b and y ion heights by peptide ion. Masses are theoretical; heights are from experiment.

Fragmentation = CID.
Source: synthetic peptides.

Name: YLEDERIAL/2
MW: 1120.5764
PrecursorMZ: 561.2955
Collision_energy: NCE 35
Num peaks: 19
203.139 8 y2
277.155 38 b2
316.223 1 y3
403.688 3 b6^2
406.197 11 b3
423.222 2 y7^2
460.230 12 b7^2
472.324 7 y4
479.764 16 y8^2
495.748 61 b8^2
521.224 9 b4
601.367 14 y5
650.267 2 b5
716.394 31 y6
806.368 8 b6
845.436 100 y7
919.452 20 b7
958.520 4 y8
990.489 12 b8

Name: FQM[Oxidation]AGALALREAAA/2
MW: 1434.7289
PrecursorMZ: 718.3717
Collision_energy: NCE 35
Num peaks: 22
276.134 2 b2
361.172 2 y4
494.207 3 b4
517.273 24 y5
538.289 2 b10^2
551.228 2 b5
580.808 1 y12^2
602.811 12 b11^2
622.265 4 b6
630.357 20 y6
638.329 65 b12^2
673.848 100 b13^2
701.394 16 y7
735.349 5 b7
806.387 9 b8
814.478 11 y8
885.515 2 y9
919.471 15 b9
942.537 8 y10
1075.572 7 b10
1204.614 3 b11
1275.651 2 b12

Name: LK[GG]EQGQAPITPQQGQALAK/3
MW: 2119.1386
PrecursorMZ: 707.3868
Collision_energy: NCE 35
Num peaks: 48
218.150 3 y2
243.140 6 b3^2
265.668 2 y5^2
294.179 4 y6^2
331.234 5 y3
335.680 1 b5^2
356.229 9 b2
358.208 3 y7^2
399.709 3 b6^2
402.271 4 y4
422.238 4 y8^2
435.227 8 b7^2
470.764 90 y9^2
483.754 8 b8^2
485.272 12 b3
521.288 70 y10^2
530.330 11 y5
540.296 13 b9^2
577.830 12 y11^2
587.351 17 y6
590.820 40 b10^2
613.330 14 b4
626.356 100 y12^2
639.346 4 b11^2
661.875 41 y13^2
670.352 17 b5
715.410 7 y7
725.904 6 y14^2
754.415 7 y15^2
767.405 10 b13^2
795.915 6 b14^2
798.410 20 b6
818.444 14 y16^2
843.468 9 y8
859.945 11 b15^2
869.448 66 b7
882.966 10 y17^2
895.463 11 b16^2
940.521 88 y9
952.005 17 b17^2
966.500 3 b8
987.524 14 b18^2
1004.035 2 y18^2
1041.569 28 y10
1079.584 21 b9
1154.653 5 y11
1180.632 25 b10
1251.706 10 y12

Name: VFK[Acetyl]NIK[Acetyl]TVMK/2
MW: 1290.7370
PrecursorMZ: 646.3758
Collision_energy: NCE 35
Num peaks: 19
247.144 8 b2
278.153 15 y2
324.691 1 y5^2
377.222 13 y3
417.250 50 b3
458.269 55 b7^2
478.269 37 y4
507.803 3 b8^2
523.307 100 y8^2
531.293 14 b4
573.323 3 b9^2
596.842 40 y9^2
761.459 23 y6
814.482 19 b6
875.502 100 y7
915.530 22 b7
1014.598 11 b8
1045.607 47 y8
1145.639 22 b9

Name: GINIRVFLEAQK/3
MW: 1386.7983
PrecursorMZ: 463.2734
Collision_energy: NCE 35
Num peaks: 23
171.113 6 b2
173.608 1 y3^2
277.674 4 b5^2
285.156 1 b3
294.671 1 y5^2
327.208 2 b6^2
346.208 2 y3
368.205 2 y6^2
398.240 1 b4
400.742 5 b7^2
417.740 1 y7^2
457.285 6 b8^2
475.251 4 y4
495.790 4 y8^2
552.332 7 y9^2
554.341 1 b5
588.335 7 y5
609.354 100 y10^2
653.409 2 b6
665.896 7 y11^2
735.404 3 y6
800.478 1 b7
834.472 1 y7

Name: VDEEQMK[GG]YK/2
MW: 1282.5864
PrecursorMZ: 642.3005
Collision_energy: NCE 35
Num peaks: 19
215.103 18 b2
310.176 53 y2
344.145 16 b3
406.210 5 y5^2
470.731 4 y6^2
473.188 20 b4
535.253 58 y7^2
552.314 89 y3
569.248 2 b8^2
592.766 62 y8^2
601.246 21 b5
683.354 100 y4
732.287 21 b6
811.413 81 y5
940.456 51 y6
974.425 37 b7
1069.498 33 y7
1137.488 28 b8
1184.525 11 y8

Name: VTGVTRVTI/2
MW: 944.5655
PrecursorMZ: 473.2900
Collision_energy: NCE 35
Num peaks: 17
201.123 33 b2
233.150 14 y2
258.145 6 b3
332.218 2 y3
357.213 18 b4
373.232 3 y7^2
407.743 25 b8^2
423.756 19 y8^2
458.261 2 b5
488.319 9 y4
589.367 62 y5
614.362 12 b6
688.435 7 y6
713.430 25 b7
745.457 100 y7
814.478 13 b8
846.504 12 y8

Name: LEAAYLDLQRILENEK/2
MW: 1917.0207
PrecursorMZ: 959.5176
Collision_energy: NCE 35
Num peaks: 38
314.171 6 b3
385.208 4 b4
390.198 19 y3
519.241 19 y4
548.271 7 b5
571.830 2 y9^2
587.317 6 b10^2
629.344 6 y10^2
632.325 20 y5
643.859 6 b11^2
661.356 6 b6
685.886 9 y11^2
700.401 6 b12^2
745.409 13 y6
764.922 7 b13^2
767.417 17 y12^2
776.383 19 b7
802.936 19 y13^2
821.944 2 b14^2
838.454 100 y14^2
886.465 19 b15^2
889.467 6 b8
901.510 30 y7
902.976 17 y15^2
1017.525 6 b9
1029.569 19 y8
1142.653 72 y9
1173.626 30 b10
1257.680 46 y10
1286.710 56 b11
1370.764 31 y11
1399.794 74 b12
1528.837 65 b13
1533.827 13 y12
1604.864 2 y13
1642.880 19 b14
1675.901 4 y14
1771.922 15 b15

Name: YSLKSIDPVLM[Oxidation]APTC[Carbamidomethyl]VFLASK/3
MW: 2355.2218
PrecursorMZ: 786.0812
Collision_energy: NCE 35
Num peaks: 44
234.145 4 y2
305.182 4 y3
332.705 2 y6^2
418.266 4 y4
452.742 3 b8^2
463.244 1 y8^2
492.282 2 b4
502.277 8 b9^2
511.771 25 y9^2
547.289 13 y10^2
558.819 22 b10^2
565.334 9 y5
620.807 32 y11^2
632.336 30 b11^2
664.403 4 y6
667.855 69 b12^2
677.349 51 y12^2
692.398 7 b6
716.381 2 b13^2
726.883 2 y13^2
775.409 11 y14^2
807.425 12 b7
824.433 6 y7
832.923 3 y15^2
846.920 2 b15^2
896.455 6 b16^2
904.477 3 b8
925.481 5 y8
932.981 6 y17^2
969.989 9 b17^2
997.029 2 y18^2
1003.546 39 b9
1022.534 100 y9
1026.531 16 b18^2
1053.571 6 y19^2
1062.049 29 b19^2
1093.571 36 y10
1097.087 3 y20^2
1105.565 6 b20^2
1116.630 19 b10
1240.606 19 y11
1263.665 7 b11
1334.702 12 b12
1353.691 3 y12

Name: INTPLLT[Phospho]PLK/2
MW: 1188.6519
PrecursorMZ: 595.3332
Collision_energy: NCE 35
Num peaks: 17
228.134 25 b2
329.182 42 b3
357.250 14 y3
382.720 1 y6^2
426.235 2 b4
431.246 3 y7^2
481.770 32 y8^2
538.264 32 y4
539.319 16 b5
651.348 9 y5
652.403 11 b6
764.432 7 y6
833.417 2 b7
861.485 100 y7
962.532 51 y8
1043.554 3 b9
1076.575 6 y9

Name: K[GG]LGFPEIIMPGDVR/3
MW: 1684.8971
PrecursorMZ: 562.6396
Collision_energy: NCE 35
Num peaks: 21
272.148 14 y5^2
274.187 5 y2
337.668 11 y6^2
356.229 2 b2
394.210 6 y7^2
446.236 3 y4
450.752 23 y8^2
506.795 44 b8^2
543.289 100 y5
572.315 9 b9^2
620.842 2 b10^2
649.352 1 b11^2
657.372 2 b5
674.329 25 y6
706.866 2 b12^2
786.414 6 b6
787.413 11 y7
899.499 15 b7
900.497 7 y8
1012.583 9 b8
1143.623 3 b9